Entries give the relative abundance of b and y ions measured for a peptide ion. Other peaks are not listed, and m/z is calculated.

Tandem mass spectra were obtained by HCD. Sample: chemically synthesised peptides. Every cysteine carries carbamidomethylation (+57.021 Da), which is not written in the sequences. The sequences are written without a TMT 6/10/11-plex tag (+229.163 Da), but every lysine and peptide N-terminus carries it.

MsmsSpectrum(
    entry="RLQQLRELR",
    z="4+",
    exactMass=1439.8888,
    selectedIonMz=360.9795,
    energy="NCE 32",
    mass=[175.119,193.639,250.181,287.177,288.203,314.211,342.224,343.719,378.240,385.238,407.748,417.246,422.933,434.782,471.778,499.355,528.320,633.896,755.473],
    i=[710,200,60,80,1000,250,420,380,620,220,400,700,170,440,400,180,340,80,50],
    ion=["y1","b1²⁺","b2²⁺","y4²⁺","y2","b3²⁺","b6³⁺","y5²⁺","b4²⁺","b7³⁺","y6²⁺","y3","b8³⁺","b5²⁺","y7²⁺","b2","y8²⁺","b8²⁺","b4"]
)

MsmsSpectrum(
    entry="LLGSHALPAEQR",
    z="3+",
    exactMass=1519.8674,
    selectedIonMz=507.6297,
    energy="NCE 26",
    mass=[175.119,300.659,303.178,357.201,369.229,404.748,432.220,461.290,503.257,513.360,545.335,600.310,600.392,609.856,713.394,737.451,784.431,808.488,921.572],
    i=[20,120,110,20,670,1000,10,320,40,20,10,900,100,30,180,20,140,30,40],
    ion=["y1","y5²⁺","y2","y6²⁺","b5²⁺","b6²⁺","y3","b7²⁺","y4","b3","b9²⁺","y5","b4","b10²⁺","y6","b5","y7","b6","b7"]
)

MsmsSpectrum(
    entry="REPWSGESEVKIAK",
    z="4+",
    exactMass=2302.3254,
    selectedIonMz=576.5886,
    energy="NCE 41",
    mass=[193.639,258.161,306.687,376.276,386.271,399.727,443.243,447.313,459.331,471.753,508.865,515.314,536.275,560.397,573.387,579.791,581.986,612.367,616.903,619.681,643.360,644.312,681.424,693.846,709.935,753.451,798.446,846.490,872.475,885.478,895.017,917.655,929.017,942.500,959.538,964.536,1016.723,1071.542,1158.574,1287.617,1386.685],
    i=[250,230,80,500,160,100,90,1000,280,90,310,150,310,670,120,160,220,30,390,110,60,510,90,120,310,450,40,60,100,20,90,40,30,30,30,20,10,60,30,130,50],
    ion=["b1²⁺","b2²⁺","b3²⁺","y1","b1","b4²⁺","b5²⁺","y2","y4²⁺","b6²⁺","y5²⁺","b2","b7²⁺","y3","y6²⁺","b8²⁺","b11³⁺","b3","y7²⁺","b12³⁺","b13³⁺","b9²⁺","y8²⁺","b10²⁺","y9²⁺","y10²⁺","b4","y11²⁺","b11²⁺","b5","y12²⁺","y4","b12²⁺","b6","y13²⁺","b13²⁺","y5","b7","b8","b9","b10"]
)